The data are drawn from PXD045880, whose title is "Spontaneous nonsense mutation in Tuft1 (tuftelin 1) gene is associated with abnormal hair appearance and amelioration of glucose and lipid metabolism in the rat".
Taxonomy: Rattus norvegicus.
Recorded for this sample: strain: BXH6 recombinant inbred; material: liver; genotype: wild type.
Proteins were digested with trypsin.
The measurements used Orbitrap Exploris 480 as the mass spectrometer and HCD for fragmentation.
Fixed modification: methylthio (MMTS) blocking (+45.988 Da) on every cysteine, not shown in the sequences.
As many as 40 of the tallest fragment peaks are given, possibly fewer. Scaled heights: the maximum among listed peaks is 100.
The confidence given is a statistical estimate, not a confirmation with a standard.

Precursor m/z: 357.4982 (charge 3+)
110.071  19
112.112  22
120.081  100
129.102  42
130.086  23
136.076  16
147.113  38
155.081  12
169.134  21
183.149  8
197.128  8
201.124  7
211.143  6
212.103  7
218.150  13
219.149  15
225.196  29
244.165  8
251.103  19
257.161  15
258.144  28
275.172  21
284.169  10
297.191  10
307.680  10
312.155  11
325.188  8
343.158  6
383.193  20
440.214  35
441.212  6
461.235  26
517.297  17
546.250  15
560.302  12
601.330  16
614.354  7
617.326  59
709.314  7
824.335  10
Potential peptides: {"FVDYCLHK": "confident, 99%"}
Modifications: only the fixed ones
Monoisotopic mass: 1069.4725 Da
Precursor error: +0.2 ppm
Intensity explained: 39%
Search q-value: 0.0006
Protein match: Serine/threonine-protein kinase TAO3 (Taok3, Q53UA7)
Residues: 253-260
Species: Rattus norvegicus
Observed mass: 1069.473 Da
Residues the ladder does not order: F1-V2, C5-L6
Peak assignments:
- imm. H, 110.071
- imm. F, 120.081
- y1-H2O, 129.102
- y1-NH3, 130.086
- imm. Y, 136.076
- y1, 147.113
- a2, 219.149
- y2, 284.169
- y4, 546.250
- y5, 709.314
- y6, 824.335